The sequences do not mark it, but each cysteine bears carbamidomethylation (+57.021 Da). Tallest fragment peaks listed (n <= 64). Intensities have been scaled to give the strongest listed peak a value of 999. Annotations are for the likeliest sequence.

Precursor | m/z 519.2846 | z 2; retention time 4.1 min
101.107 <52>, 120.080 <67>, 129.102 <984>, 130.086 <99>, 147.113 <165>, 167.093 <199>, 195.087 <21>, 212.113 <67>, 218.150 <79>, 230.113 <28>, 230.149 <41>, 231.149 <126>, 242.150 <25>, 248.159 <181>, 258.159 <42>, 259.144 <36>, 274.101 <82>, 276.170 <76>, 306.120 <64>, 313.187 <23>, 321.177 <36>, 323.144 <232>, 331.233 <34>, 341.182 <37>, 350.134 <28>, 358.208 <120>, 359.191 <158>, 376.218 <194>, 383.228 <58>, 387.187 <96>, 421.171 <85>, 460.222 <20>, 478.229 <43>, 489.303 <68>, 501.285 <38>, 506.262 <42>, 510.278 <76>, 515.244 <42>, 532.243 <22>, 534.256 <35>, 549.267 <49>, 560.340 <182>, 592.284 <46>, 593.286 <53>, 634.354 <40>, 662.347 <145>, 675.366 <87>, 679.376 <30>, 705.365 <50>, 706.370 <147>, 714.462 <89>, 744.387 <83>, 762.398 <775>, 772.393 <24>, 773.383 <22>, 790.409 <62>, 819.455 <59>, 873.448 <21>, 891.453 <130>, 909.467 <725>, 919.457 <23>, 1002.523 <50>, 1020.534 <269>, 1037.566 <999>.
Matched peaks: 147.113 (y1) | 248.159 (y2) | 376.218 (y3) | 489.303 (y4) | 560.340 (y5) | 675.366 (y6) | 762.398 (y7) | 909.467 (y8) | 276.170 (b2) | 478.229 (b4) | 549.267 (b5) | 662.347 (b6) | 790.409 (b7) | 891.453 (b8) | 129.102 (y1-H2O) | 130.086 (y1-NH3) | 230.149 (y2-H2O) | 358.208 (y3-H2O) | 359.191 (y3-NH3) | 744.387 (y7-H2O) | 258.159 (b2-H2O) | 259.144 (b2-NH3) | 460.222 (b4-H2O) | 532.243 (b5-NH3) | 772.393 (b7-H2O) | 773.383 (b7-NH3) | 873.448 (b8-H2O) | 101.107 (a1) | 634.354 (a6) | 510.278 (prec-H2O^2) | 1037.566 (prec) | 230.113 (int QT) | 242.150 (int IQ) | 274.101 (int SDA) | 313.187 (int AIQ) | 350.134 (int FSD) | 387.187 (int SDAI) | 421.171 (int FSDA) | 120.080 (Imm-F)
Interpretation: KFSDAIQTK
Certainty: 99%
Chemical formula: C46H76N12O15 | Monoisotopic mass: 1036.5553 Da | Mass error: -0.6 ppm | Explained intensity: 76% | Neutral mass: 1036.555 Da | Order not fixed by the main ion series: none

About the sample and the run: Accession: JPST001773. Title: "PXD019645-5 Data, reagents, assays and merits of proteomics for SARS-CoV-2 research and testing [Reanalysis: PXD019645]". The enzyme used for digestion was trypsin. Instrument used: Orbitrap Fusion Lumos.